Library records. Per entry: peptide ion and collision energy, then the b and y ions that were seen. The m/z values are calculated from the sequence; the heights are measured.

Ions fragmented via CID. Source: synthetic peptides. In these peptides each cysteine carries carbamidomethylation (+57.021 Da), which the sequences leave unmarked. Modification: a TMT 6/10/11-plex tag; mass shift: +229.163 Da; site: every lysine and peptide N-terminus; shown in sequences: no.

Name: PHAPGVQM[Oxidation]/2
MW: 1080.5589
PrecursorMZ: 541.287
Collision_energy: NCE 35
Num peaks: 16
166.05 54 y1
294.11 89 y2
345.20 54 b5^2
378.18 18 y7^2
393.18 54 y3
394.73 143 b6^2
450.20 71 y4
458.76 999 b7^2
464.28 303 b2
535.32 446 b3
547.25 125 y5
618.29 143 y6
632.37 18 b4
689.39 71 b5
788.46 446 b6
916.52 196 b7

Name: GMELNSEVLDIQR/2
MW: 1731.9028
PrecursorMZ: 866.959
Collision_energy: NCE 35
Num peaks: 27
287.19 110 b1
303.18 40 y2
372.22 20 y6^2
416.26 629 y3
418.23 170 b2
480.26 50 y8^2
531.29 160 y4
537.28 40 y9^2
547.27 400 b3
644.37 140 y5
658.35 110 y11^2
660.36 220 b4
723.87 50 y12^2
743.44 380 y6
774.40 450 b5
872.48 40 y7
959.52 210 y8
990.48 450 b7
1073.56 370 y9
1089.54 340 b8
1186.64 320 y10
1202.63 200 b9
1315.69 80 y11
1317.66 999 b10
1430.74 110 b11
1446.73 40 y12
1558.80 190 b12

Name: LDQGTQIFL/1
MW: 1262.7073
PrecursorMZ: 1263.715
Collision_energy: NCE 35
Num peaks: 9
458.28 549 b2
586.34 170 b3
643.36 120 b4
744.41 220 b5
806.44 20 y7
872.47 949 b6
921.47 20 y8
985.55 999 b7
1132.62 350 b8